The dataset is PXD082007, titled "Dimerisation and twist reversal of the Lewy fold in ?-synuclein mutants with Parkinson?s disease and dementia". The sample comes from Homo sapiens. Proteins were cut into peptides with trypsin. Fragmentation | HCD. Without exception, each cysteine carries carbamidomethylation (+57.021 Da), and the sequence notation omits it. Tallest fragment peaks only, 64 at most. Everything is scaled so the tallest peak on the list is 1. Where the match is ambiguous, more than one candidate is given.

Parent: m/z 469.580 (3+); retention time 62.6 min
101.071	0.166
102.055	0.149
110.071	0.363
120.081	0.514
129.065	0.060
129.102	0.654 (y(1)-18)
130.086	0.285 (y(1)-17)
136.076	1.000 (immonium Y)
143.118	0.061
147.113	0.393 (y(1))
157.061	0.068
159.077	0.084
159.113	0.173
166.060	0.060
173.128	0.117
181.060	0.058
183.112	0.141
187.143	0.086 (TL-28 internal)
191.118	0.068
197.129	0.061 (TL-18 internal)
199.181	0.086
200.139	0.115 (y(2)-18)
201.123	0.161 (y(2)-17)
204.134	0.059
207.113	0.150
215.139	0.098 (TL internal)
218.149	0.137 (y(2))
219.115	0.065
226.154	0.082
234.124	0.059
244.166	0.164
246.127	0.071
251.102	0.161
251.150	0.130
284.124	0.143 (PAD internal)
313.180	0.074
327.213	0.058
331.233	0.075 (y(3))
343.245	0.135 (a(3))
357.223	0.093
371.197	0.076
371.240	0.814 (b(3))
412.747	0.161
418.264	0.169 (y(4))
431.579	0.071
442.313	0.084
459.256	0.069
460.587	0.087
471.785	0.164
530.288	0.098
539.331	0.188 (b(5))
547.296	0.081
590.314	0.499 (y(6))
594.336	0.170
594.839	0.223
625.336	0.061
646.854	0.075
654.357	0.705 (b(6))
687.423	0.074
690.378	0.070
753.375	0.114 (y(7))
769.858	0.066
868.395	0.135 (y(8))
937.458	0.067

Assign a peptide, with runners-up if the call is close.
RTLPADYGDSLAK
Probability correct: 99%
Other candidates: none found

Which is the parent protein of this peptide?
Upstream-binding protein 1 (UBP1, Q9NZI7), residues 294 to 306.

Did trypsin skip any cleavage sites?
Missed cleavages: 1; C-terminal to R1.

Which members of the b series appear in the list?
b3, b5 and b6.

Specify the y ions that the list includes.
y1, y2, y3, y4, y6, y7 and y8.